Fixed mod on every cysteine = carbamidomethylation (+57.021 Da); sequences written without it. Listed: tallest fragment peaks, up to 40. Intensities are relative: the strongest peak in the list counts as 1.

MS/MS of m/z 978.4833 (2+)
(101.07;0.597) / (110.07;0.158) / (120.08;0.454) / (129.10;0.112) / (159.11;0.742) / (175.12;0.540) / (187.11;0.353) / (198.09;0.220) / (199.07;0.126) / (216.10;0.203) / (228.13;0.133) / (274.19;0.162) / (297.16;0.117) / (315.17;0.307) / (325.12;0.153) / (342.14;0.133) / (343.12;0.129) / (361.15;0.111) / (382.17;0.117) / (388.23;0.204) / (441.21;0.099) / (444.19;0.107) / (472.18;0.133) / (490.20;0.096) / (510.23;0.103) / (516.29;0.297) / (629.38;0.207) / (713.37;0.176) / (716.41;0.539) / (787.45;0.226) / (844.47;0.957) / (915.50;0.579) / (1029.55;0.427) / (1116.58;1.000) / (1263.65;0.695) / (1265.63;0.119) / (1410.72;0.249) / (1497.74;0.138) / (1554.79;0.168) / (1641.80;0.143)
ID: SVQSGSFFSNAGASLQNVR - 0.99
Modifications: none | Formula: C83H130N26O29 | Monoisotopic mass: 1954.9497 Da | Intensity explained: 84% | Bond coverage: 16 of 18 | Species: Neurospora crassa | Measured neutral mass: 1954.952 Da | Order not shown by the fragments: S1-V2, S4-G5
Ion assignments: y1 +R 175.12, y2 +V 274.19, y3 +N 388.23, y4 +Q 516.29, y5 +L 629.38, y6 +S 716.41, y7 +A 787.45, y8 +G 844.47, y9 +A 915.50, y10 +N 1029.55, y11 +S 1116.58, y12 +F 1263.65, y13 +F 1410.72, y14 +S 1497.74, y16 +SG 1641.80, b2 +SV 187.11, b3 +Q 315.17, b3-H2O 297.16, b5-H2O 441.21, a2 159.11, internal QS-H2O 198.09, internal QS 216.10, internal VQ 228.13, internal SFF 382.17, immonium Q 101.07, immonium F 120.08

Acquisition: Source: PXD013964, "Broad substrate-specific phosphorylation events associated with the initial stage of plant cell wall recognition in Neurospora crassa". Source species: Neurospora crassa. The digestion used trypsin. Acquisition instrument: Q Exactive.